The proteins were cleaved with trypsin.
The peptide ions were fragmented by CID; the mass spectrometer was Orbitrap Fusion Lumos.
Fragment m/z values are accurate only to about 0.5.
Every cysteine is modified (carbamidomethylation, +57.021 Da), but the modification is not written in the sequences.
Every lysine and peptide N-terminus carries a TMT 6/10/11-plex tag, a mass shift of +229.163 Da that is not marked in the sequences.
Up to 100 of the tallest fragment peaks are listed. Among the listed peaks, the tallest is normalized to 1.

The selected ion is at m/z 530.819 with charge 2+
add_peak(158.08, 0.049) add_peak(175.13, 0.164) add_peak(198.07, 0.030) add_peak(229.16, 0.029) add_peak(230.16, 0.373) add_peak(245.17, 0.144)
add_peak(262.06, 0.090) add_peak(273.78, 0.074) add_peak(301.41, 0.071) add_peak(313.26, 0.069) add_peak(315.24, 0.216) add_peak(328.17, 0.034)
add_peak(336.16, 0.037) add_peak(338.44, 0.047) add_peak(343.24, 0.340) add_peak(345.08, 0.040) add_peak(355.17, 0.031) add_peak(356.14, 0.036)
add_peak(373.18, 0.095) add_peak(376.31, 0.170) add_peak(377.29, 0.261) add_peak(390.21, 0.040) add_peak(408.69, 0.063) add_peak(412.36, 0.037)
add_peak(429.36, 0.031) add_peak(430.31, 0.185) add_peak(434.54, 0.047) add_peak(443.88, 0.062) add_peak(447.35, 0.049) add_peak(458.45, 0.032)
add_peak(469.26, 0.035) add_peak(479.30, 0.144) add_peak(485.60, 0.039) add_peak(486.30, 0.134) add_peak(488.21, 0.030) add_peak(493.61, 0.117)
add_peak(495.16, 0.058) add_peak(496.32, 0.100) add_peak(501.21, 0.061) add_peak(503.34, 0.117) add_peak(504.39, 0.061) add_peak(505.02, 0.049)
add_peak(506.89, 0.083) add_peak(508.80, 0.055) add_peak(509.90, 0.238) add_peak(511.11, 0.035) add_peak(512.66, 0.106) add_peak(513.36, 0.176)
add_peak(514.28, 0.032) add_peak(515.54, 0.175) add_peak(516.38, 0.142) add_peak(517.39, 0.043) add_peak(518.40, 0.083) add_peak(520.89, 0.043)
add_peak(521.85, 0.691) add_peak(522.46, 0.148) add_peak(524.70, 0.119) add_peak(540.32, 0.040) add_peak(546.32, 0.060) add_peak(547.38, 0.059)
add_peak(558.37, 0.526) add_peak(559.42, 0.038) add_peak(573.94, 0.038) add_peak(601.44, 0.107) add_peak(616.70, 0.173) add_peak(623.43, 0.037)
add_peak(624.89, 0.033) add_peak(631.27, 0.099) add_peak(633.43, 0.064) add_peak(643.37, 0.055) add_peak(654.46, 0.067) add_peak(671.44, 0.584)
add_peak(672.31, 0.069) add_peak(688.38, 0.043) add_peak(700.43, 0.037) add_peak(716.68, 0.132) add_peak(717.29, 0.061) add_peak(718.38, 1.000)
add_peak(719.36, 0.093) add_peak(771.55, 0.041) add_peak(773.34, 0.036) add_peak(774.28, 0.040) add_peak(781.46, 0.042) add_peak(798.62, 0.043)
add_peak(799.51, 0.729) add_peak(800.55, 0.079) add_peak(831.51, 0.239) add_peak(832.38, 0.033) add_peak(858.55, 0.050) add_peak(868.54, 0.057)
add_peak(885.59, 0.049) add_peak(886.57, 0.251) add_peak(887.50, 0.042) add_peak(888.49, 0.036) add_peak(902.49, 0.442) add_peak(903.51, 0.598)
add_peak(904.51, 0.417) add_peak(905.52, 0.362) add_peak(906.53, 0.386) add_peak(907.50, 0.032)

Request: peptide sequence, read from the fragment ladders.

Neutral mass 1059.623 Da (precursor m/z 530.819, 2+).

With water plus a proton (19.018) as the starting point, the y ladder from the C-terminus reads:
y1 175.13: +156.11 = R
y2 262.06: +86.93 = S
y3 390.21: +128.15 = Q
y4 503.34: +113.13 = L/I
y5 631.27: +127.93 = Q
y6 718.38: +87.11 = S
Gap between the last y ion and the whole peptide (MH+): 342.25 = L/I with the terminal +229.16

b ions in order from the N-terminus, measured from a proton (1.007):
b1 343.24: +342.23 = L/I with the terminal +229.16
b2 430.31: +87.07 = S
b3 558.37: +128.06 = Q
b4 671.44: +113.07 = L/I
b5 799.51: +128.07 = Q
b6 886.57: +87.06 = S
Remaining mass between the last b ion and MH+ - H2O: 156.05 = R

matched_peptide = LSQLQSR; calculated_mass = 1059.624 Da. Telling L from I takes more than these masses.

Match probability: 0.99
Fragment matches:
y6: 718.38
b5: 799.51
precursor-H2O 2+: 521.85
b4: 671.44
b3: 558.37
b1: 343.24
b6: 886.57
a1: 315.24
b2: 430.31
y1: 175.13
y2-NH3: 245.17
y4-NH3: 486.30
y4: 503.34
y5: 631.27
y3-NH3: 373.18
y6 isotope: 719.36
y2: 262.06
b5 isotope: 800.55
b4 isotope: 672.31
b4-NH3: 654.46
b6-H2O: 868.54
a6: 858.55
y1-NH3: 158.08
b5-H2O: 781.46
b6 isotope: 887.50
a5: 771.55
y3: 390.21
b3-H2O: 540.32
b3 isotope: 559.42
y6-H2O: 700.43
b2-H2O: 412.36